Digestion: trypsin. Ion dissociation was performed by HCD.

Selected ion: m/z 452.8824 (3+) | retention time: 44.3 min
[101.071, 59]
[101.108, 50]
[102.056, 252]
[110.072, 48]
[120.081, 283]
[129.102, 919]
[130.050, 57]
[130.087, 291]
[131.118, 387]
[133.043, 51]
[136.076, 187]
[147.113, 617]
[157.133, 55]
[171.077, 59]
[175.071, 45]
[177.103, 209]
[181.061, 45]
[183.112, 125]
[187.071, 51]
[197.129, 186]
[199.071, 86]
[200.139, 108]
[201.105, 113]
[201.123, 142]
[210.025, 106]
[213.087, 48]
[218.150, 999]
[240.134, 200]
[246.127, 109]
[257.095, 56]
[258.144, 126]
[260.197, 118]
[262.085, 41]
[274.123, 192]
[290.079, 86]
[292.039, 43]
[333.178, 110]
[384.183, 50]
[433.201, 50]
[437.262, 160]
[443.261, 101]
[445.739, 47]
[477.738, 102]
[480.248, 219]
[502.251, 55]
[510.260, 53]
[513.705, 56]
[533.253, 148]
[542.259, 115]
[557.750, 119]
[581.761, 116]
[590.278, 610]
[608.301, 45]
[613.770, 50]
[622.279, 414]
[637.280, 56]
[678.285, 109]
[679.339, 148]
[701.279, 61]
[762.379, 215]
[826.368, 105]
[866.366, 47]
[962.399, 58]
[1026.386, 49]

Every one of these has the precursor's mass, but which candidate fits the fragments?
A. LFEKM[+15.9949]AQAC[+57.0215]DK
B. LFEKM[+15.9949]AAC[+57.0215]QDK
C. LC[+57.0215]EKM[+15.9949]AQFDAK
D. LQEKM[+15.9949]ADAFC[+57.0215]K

Answer: C
For the b and y ions, the match counts are 2 for A, 2 for B, 12 for C and 2 for D.

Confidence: high
What each peak is: {"Q immonium": 101.071, "K immonium": 101.108, "E immonium": 102.056, "F immonium": 120.081, "y1-18": 129.102, "y1-17": 130.087, "C(cam) immonium": 133.043, "y1": 147.113, "internal DA": 187.071, "y2-18": 200.139, "y2-17": 201.123, "y2": 218.150, "internal EK-18": 240.134, "a2": 246.127, "internal EK": 258.144, "internal C[+57.0215]E-28": 262.085, "b2": 274.123, "internal C[+57.0215]E": 290.079, "y3": 333.178, "y8-64^2": 445.739, "y8^2": 477.738, "y4": 480.248, "y9-64^2": 510.260, "y9-18^2": 533.253, "y9^2": 542.259, "y10-64^2": 590.278, "y5": 608.301, "y10-17^2": 613.770, "y10^2": 622.279, "b5": 678.285, "y6": 679.339, "y7-64": 762.379, "y7": 826.368}